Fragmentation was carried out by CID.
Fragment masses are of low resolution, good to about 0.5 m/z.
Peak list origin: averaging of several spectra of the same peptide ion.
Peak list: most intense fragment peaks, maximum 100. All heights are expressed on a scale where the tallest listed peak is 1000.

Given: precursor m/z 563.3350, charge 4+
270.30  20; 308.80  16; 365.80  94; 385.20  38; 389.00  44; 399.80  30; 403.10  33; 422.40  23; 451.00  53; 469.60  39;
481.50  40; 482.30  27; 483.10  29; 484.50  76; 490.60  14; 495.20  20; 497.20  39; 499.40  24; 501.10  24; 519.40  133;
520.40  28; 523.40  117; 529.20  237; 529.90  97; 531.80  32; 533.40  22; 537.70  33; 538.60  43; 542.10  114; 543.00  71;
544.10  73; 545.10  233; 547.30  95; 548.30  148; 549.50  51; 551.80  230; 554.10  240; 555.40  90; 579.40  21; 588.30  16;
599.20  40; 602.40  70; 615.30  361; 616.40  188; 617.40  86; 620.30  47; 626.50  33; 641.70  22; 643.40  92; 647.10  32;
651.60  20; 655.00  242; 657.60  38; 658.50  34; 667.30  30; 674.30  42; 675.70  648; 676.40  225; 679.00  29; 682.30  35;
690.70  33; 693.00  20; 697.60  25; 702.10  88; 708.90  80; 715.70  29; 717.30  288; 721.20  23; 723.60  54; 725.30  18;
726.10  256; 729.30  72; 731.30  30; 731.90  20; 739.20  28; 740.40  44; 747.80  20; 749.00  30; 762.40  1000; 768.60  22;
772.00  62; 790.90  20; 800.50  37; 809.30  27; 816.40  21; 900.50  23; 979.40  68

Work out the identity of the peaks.
y6 at 615.30 | y9 at 900.50 | y13^2 at 643.40 | b4 at 403.10 | b10^2 at 519.40 | b13^2 at 675.70 | b15^2 at 762.40 | b21^3 at 702.10 | b14-18^2 at 717.30 | y6 isotope at 616.40

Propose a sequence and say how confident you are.
ASEDLKKHGATVLTALGGILKK
Est. probability: 0.99